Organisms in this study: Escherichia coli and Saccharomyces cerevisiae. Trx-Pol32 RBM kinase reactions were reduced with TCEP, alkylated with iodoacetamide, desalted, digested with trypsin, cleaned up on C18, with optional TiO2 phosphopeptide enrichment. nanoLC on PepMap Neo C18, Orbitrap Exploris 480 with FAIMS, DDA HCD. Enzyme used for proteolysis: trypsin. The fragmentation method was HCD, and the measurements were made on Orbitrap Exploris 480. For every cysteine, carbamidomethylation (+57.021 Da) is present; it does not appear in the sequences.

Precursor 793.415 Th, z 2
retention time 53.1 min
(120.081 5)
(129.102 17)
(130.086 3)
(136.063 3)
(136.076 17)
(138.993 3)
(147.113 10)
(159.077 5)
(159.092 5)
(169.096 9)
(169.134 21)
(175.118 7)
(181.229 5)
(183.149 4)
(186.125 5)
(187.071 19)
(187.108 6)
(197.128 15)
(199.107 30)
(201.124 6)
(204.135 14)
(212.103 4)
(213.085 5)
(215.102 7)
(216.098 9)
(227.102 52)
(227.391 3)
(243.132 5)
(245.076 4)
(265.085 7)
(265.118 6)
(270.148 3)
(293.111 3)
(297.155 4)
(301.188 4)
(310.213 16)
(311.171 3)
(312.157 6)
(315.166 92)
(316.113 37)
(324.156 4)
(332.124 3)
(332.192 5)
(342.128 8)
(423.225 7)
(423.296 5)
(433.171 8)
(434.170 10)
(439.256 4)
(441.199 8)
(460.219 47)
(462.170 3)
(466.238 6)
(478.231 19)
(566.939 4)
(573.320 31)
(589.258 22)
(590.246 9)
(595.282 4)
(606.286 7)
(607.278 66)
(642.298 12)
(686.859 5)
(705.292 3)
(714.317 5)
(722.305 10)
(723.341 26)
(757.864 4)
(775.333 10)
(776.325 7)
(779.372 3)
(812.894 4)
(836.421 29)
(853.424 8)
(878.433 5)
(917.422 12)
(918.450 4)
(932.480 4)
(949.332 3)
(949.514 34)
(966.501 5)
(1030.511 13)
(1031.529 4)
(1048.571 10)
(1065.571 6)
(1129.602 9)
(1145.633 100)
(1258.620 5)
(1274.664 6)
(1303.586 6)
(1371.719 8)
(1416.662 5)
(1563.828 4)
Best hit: VDPEPVLLQEYQR
Match probability: 99%
Explained intensity: 31%
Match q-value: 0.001
Species: Escherichia coli
Observed mass: 1584.815 Da
Ions assigned: 1145.633 (y(9)) | 949.514 (y(7)) | 573.320 (y(9) 2+) | 836.421 (y(6)) | 723.341 (y(5)) | 136.076 (Imm-Y) | 310.213 (internal PVL) | 1048.571 (y(8)) | 342.128 (internal DPE) | 441.199 (b(4)) | 1371.719 (y(11)) | 215.102 (b(2)) | 175.118 (y(1)) | 423.225 (internal PEPV) | 1274.664 (y(10)) | 187.108 (a(2)) | 312.157 (b(3)) | 466.238 (y(3)) | 423.296 (internal PVLL) | 932.480 (y(7)-NH3) | 595.282 (y(4)) | 439.256 (internal EPVL) | 324.156 (internal PEP)